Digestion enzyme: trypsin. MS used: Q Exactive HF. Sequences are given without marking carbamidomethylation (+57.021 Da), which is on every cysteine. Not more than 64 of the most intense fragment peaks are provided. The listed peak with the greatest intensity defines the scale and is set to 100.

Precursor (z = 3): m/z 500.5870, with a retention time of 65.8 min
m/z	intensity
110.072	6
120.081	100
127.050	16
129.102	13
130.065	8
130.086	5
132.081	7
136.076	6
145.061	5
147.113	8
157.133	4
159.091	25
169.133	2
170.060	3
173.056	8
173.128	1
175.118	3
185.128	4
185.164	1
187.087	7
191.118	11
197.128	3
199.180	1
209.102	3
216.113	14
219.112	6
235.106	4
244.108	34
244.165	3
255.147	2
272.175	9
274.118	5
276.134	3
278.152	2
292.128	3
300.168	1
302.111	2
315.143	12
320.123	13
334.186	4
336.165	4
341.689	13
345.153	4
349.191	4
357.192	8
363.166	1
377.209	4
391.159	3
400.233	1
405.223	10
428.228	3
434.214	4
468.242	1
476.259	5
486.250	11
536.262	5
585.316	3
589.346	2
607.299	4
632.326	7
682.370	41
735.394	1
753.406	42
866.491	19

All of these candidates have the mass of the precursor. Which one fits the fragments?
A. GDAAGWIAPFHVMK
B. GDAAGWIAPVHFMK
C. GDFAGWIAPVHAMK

C, namely GDFAGWIAPVHAMK.

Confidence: 99%
Ions assigned: {"immonium H": 110.072, "immonium F": 120.081, "y1-H2O": 129.102, "y1-NH3": 130.086, "a2": 145.061, "y1": 147.113, "int. IA-CO": 157.133, "immonium W": 159.091, "int. PV-CO": 169.133, "b2": 173.056, "int. IA": 185.128, "int. FA-CO": 191.118, "int. PV": 197.128, "int. HA": 209.102, "int. GW-CO": 216.113, "int. FA": 219.112, "int. GW": 244.108, "int. WI-CO": 272.175, "int. FAG": 276.134, "y2": 278.152, "a3": 292.128, "int. WI": 300.168, "b3-H2O": 302.111, "int. AGW": 315.143, "b3": 320.123, "int. PVH": 334.186, "y6(2+)": 341.689, "y3": 349.191, "int. GWI": 357.192, "a4": 363.166, "y7(2+)": 377.209, "b4": 391.159, "int. APVH": 405.223, "int. AGWI": 428.228, "y4-H2O": 468.242, "y4": 486.250, "int. PVHAM": 536.262, "y5": 585.316, "y6": 682.370, "y7": 753.406, "y8": 866.491}